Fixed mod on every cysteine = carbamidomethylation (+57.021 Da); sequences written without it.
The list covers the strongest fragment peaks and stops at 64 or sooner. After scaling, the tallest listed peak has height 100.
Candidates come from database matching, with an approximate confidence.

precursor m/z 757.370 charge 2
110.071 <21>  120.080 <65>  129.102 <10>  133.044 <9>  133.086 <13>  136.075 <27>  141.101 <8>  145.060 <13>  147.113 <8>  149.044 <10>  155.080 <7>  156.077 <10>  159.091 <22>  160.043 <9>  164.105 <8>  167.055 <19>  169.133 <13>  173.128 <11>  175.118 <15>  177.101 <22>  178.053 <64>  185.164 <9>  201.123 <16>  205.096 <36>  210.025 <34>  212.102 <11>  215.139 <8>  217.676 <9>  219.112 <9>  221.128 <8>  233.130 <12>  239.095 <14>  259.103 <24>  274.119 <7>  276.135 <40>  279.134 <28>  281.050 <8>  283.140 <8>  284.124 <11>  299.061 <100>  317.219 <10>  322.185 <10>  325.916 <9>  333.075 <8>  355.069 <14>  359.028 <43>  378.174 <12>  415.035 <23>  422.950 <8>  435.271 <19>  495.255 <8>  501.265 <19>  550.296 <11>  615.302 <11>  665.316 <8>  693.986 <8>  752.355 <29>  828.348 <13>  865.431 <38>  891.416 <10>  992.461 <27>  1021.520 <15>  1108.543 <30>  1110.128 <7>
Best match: SGNFSGVISDDLFR
P(correct): 99%
Modifications: none; Intensity explained: 24%; Cleavages seen: 11 of 13; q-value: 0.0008; Protein: Cholesterol side-chain cleavage enzyme, mitochondrial (Cyp11a1, Q9QZ82); Position in protein: 188-201; Protein's organism: Mus musculus; Neutral mass: 1512.725 Da; Cleavage: one end was not made by the enzyme; Order not fixed by the main ion series: S1-G2, G6-V7
Identified fragments: 120.080: Imm-F | 145.060: b2 | 175.118: y1 | 259.103: b3 | 322.185: y2 | 435.271: y3 | 550.296: y4 | 665.316: y5 | 752.355: y6 | 865.431: y7 | 1021.520: y9 | 1108.543: y10

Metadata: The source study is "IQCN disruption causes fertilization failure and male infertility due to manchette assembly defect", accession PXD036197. Derived from Mus musculus. Experimental condition: strain: C57BL/6J; material: testis; time: 8 weeks of age; extract: calmodulin immunoprecipitation eluate. Digestion of the proteins employed trypsin. Instrument = Q Exactive HF. Fragment m/z values are singly charged equivalents where a charge could be assigned, and as recorded otherwise.